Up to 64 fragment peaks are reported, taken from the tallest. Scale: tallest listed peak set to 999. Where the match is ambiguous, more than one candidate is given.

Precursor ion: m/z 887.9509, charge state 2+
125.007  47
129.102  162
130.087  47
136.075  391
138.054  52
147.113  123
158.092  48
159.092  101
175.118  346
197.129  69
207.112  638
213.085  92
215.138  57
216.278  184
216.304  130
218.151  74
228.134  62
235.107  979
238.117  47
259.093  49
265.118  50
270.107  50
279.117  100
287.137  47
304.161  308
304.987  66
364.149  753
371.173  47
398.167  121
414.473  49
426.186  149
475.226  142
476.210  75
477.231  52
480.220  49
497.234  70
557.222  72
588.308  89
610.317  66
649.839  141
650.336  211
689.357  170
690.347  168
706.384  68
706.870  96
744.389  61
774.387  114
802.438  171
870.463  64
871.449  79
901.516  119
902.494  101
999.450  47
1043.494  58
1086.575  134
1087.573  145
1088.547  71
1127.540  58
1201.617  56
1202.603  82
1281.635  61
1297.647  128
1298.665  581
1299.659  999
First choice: AYELPDGQVITIGNER, 0.99
Modifications: none
Residues whose order the peaks leave open: A1-Y2, G7-Q8, G13-N14
Identified fragments:
175.118  y1
304.161  y2
475.226  y4
588.308  y5
689.357  y6
802.438  y7
901.516  y8
1086.575  y10
1201.617  y11
1298.665  y12
649.839  y12²⁺
706.384  y13²⁺
235.107  b2
364.149  b3
477.231  b4
158.092  y1-NH3
287.137  y2-NH3
1281.635  y12-NH3
207.112  a2
197.129  internal IT-H2O
213.085  internal PD
215.138  internal IT
228.134  internal QV
270.107  internal PDG
398.167  internal PDGQ
497.234  internal PDGQV
610.317  internal PDGQVI
136.075  Y immonium
650.336  y12²⁺ iso1
1087.573  y10 iso1

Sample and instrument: For digestion, trypsin was used. Spectra were recorded on Q Exactive HF-X using HCD fragmentation.